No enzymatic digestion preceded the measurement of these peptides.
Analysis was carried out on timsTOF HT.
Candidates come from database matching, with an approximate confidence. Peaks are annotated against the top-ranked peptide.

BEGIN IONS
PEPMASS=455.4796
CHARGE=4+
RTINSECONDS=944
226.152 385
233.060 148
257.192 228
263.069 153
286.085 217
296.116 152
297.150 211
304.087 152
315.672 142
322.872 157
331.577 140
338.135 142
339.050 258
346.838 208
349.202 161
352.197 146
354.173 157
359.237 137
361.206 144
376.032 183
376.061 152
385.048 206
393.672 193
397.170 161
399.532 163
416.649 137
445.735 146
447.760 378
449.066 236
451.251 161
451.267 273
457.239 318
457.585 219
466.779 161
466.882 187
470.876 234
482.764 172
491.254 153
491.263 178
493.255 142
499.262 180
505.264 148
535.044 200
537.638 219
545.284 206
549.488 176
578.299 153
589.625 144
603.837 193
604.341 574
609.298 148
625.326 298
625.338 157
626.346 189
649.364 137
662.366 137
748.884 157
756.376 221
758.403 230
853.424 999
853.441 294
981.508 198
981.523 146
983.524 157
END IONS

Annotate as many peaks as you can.
853.424 y7; 457.239 y11(3+); 625.326 y5; 451.267 y3; 756.376 y6; 603.837 y10(2+); 491.263 y8(2+); 748.884 y13-17(2+); 505.264 y13(3+); 981.523 y8; 338.135 internal SSY

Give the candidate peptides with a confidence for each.
1. SSMGSYPKKPMSSYLR (99%)

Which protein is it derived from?
Transcription factor A, mitochondrial (Tfam, P40630), residues 43 to 58.

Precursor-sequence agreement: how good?
The theoretical value, m/z 455.4774, yields a relative error of +4.9 ppm.